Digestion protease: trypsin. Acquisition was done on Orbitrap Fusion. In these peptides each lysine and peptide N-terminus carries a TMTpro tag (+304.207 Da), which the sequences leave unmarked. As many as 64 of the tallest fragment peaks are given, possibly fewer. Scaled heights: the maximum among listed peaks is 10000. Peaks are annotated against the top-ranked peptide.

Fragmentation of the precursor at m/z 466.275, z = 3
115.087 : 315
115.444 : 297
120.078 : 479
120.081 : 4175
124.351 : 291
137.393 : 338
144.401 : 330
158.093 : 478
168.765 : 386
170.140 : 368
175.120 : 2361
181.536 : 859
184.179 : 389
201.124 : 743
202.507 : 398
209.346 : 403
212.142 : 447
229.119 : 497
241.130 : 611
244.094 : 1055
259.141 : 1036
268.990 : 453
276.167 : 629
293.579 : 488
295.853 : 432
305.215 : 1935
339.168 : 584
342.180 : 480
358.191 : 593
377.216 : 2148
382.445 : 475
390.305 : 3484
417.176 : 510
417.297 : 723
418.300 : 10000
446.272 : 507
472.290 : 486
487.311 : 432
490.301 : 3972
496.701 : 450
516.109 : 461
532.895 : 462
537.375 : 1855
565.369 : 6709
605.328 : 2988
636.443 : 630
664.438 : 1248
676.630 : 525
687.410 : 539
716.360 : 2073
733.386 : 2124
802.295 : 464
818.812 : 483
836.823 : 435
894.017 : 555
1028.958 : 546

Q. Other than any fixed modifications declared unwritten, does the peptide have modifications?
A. No reportable modification.

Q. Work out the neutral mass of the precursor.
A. 1395.803 Da, obtained as 3 × (m/z − 1.00728).

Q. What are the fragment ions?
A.
120.081  F immonium
158.093  y1-NH3
175.120  y1
201.124  int. DL-CO
229.119  int. DL
244.094  int. QD
259.141  y2-NH3
276.167  y2
305.215  cleaved tag
358.191  y6-H2O²⁺
377.216  y3
390.305  a1
418.300  b1
472.290  y4-H2O
490.301  y4
537.375  a2
565.369  b2
605.328  y5
636.443  a3
664.438  b3
716.360  y6-NH3
733.386  y6

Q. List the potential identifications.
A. LFVQDLTTR (99%)